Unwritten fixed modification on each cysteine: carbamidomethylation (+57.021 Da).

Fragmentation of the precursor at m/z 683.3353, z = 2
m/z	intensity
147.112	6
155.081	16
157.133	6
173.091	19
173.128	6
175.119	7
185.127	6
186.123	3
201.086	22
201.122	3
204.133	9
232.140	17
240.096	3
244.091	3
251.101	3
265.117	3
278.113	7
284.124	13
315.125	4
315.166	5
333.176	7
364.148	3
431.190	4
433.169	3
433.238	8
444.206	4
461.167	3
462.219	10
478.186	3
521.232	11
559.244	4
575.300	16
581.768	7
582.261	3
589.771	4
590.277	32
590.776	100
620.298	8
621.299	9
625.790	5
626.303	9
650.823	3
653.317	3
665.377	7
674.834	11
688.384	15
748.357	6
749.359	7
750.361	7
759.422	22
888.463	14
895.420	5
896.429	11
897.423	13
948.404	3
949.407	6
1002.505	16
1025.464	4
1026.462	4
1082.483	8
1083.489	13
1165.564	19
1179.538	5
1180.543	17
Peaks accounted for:
y1 147.112
y2 204.133
y3 333.176
y4 462.219
y5 575.300
y6 688.384
y7 759.422
y8 888.463
y9 1002.505
y10 1165.564
b2 201.086
b3 364.148
b4 478.186
y2-H2O 186.123
y3-H2O 315.166
y4-H2O 444.206
b4-NH3 461.167
a2 173.091
Top candidate: AEYNEALLEEGK
Conf.: 0.90
PTMs: none
Precursor error: +7.4 ppm
Explained intensity: 31%
Measured neutral mass: 1364.656 Da
Residues whose order the peaks leave open: A1-E2

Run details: Sample: Cricetulus griseus. Experimental condition: strain: CHO-K1 (monoclonal antibody producing); material: cells; medium: SFM-II; treatment: temperature shift to 31 °C. Digestion enzyme: trypsin. The instrument was Orbitrap Eclipse, and the fragmentation method was HCD.